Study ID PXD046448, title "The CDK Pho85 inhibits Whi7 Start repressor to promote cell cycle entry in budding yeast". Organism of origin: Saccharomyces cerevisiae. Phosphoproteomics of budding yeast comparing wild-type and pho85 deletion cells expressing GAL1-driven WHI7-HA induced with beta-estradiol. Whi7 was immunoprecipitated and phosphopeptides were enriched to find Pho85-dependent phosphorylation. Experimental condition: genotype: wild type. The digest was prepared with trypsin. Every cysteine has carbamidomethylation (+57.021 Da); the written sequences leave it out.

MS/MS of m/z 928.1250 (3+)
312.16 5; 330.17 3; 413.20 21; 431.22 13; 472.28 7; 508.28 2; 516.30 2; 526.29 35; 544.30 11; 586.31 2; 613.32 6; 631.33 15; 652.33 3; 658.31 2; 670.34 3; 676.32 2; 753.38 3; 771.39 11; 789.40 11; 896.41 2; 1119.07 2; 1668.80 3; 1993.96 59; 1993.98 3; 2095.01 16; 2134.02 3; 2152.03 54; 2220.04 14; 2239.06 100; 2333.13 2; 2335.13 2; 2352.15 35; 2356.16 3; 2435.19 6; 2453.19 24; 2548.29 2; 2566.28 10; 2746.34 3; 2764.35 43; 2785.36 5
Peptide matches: unassigned
Precursor neutral mass: 2781.353 Da